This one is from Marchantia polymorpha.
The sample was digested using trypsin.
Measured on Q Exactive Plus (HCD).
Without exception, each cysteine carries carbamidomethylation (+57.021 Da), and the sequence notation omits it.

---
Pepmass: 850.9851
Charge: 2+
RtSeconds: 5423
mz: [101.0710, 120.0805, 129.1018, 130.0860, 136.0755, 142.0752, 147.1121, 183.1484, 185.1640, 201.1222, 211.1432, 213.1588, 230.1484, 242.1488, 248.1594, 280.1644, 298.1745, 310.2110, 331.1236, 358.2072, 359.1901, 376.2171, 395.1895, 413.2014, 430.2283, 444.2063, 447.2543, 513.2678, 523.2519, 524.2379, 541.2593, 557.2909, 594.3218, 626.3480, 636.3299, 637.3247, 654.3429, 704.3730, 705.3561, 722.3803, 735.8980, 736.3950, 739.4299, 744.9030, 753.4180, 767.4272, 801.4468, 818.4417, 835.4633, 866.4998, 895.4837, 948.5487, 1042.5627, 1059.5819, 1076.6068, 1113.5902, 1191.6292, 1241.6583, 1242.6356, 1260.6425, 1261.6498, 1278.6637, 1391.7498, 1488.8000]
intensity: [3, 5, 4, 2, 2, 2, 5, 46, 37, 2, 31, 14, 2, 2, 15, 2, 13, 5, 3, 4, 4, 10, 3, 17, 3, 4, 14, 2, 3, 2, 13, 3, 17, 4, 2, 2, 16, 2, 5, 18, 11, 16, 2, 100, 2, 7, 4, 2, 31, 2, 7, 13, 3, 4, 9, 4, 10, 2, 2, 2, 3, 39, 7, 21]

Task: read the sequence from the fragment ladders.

Precursor record: m/z 850.9851 | charge 2+ | neutral mass 1699.956 Da.

y series, C-terminal end first, starting from the mass of water plus a proton (19.018):
y1 147.1121: +128.0943 = K
y2 248.1594: +101.0473 = T
y3 376.2171: +128.0577 = Q
y4 447.2543: +71.0372 = A
y5 594.3218: +147.0675 = F
y6 722.3803: +128.0585 = Q
y7 835.4633: +113.0830 = L/I
y8 948.5487: +113.0854 = L/I
y9 1076.6068: +128.0581 = Q
y10 1191.6292: +115.0224 = D
y11 1278.6637: +87.0345 = S
y12 1391.7498: +113.0861 = L/I
y13 1488.8000: +97.0502 = P
Mass difference, last y ion to MH+: 212.16 = a gap consistent with L/I + V

Stepping through the b ions from the N-terminus, beginning from a proton (1.007):
b2 213.1588: +212.1515 = a gap consistent with L/I + V
b3 310.2110: +97.0522 = P
b? 753.4180: +443.2070 = an unresolved gap
b? 866.4998: +113.0818 = L/I

Partial sequence: [212.1515]PLSDQLLQFAQTK. Any L could be I.

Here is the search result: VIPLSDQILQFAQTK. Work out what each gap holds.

VI weighs 212.152, for the gap of 212.1515.
Its calculated mass is 1699.951 Da, and the precursor gives 1699.956.

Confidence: 0.99
Ions assigned: imm Q at 101.0710; imm F at 120.0805; y1-18 at 129.1018; y1-17 at 130.0860; y1 at 147.1121; internal IP-28 at 183.1484; a2 at 185.1640; internal LS at 201.1222; internal IP at 211.1432; b2 at 213.1588; y2-18 at 230.1484; internal QI at 242.1488; y2 at 248.1594; internal PLS-18 at 280.1644; internal PLS at 298.1745; b3 at 310.2110; internal SDQ at 331.1236; y3-18 at 358.2072; y3-17 at 359.1901; y3 at 376.2171; internal PLSD at 413.2014; y4-17 at 430.2283; internal LSDQ at 444.2063; y4 at 447.2543; internal PLSDQ at 541.2593; y5 at 594.3218; internal PLSDQI at 654.3429; y6-18 at 704.3730; y6-17 at 705.3561; y6 at 722.3803; y13-18^2 at 735.8980; y13-18^2+i at 736.3950; y13^2 at 744.9030; b7 at 753.4180; y14^2 at 801.4468; y7-17 at 818.4417; y7 at 835.4633; b8 at 866.4998; y8 at 948.5487; y9-17 at 1059.5819; y9 at 1076.6068; y10 at 1191.6292; y11-18 at 1260.6425; y11 at 1278.6637; y12 at 1391.7498; y13 at 1488.8000